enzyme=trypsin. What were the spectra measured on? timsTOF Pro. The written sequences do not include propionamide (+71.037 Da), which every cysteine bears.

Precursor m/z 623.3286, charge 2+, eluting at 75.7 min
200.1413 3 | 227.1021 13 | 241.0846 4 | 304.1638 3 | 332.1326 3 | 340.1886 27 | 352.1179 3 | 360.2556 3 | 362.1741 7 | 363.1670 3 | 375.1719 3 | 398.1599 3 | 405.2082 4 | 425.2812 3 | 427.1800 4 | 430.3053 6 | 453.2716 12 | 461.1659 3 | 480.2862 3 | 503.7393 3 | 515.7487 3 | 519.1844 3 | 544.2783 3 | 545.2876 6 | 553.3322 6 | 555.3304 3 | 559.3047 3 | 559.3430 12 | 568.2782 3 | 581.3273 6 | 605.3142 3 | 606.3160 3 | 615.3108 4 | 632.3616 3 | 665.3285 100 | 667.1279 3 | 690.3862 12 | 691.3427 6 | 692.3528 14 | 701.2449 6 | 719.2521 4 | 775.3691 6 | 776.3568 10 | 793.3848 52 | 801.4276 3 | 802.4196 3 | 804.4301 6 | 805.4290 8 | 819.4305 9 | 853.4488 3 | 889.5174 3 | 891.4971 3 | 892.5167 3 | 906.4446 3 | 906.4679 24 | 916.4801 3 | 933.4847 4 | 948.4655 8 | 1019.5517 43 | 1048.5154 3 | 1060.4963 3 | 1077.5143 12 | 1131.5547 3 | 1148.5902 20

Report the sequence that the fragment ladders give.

The neutral mass is 1244.643 Da for the 2+ precursor at m/z 623.3286.

y series, C-terminal end first, starting from the mass of water plus a proton (19.018):
y2 304.1638: +285.1460 = maybe E + R, or V + W; order not shown
y3 405.2082: +101.0444 = T
y4 568.2782: +163.0700 = Y
y5 665.3285: +97.0503 = P
y6 793.3848: +128.0563 = Q
y7 906.4679: +113.0831 = L/I
y8 1019.5517: +113.0838 = L/I
y9 1148.5902: +129.0385 = E
Subtracting the last y ion from MH+: 97.06 = P

Reading from the N-terminal end, the b series starts at a proton (1.007):
b2 227.1021: +226.0948 = maybe E + P; order not shown
b3 340.1886: +113.0865 = L/I
b4 453.2716: +113.0830 = L/I
b5 581.3273: +128.0557 = Q

Combined: PELLQPYT[285.1460]. These steps give only the mass of each gap. L = Leu or Ile.

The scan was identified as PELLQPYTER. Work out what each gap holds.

The gap of 285.1460 is ER, calculated 285.144.
Total: 1244.640 Da calculated, 1244.643 Da from the precursor.

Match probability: 0.99
Fragment annotation: 665.3285 -> y(5), 793.3848 -> y(6), 1019.5517 -> y(8), 340.1886 -> b(3), 906.4679 -> y(7), 1148.5902 -> y(9), 227.1021 -> b(2), 453.2716 -> b(4), 776.3568 -> y(6)-NH3, 362.1741 -> int. PYT, 581.3273 -> b(5), 553.3322 -> a(5), 775.3691 -> y(6)-H2O, 405.2082 -> y(3), 1131.5547 -> y(9)-NH3, 568.2782 -> y(4), 304.1638 -> y(2)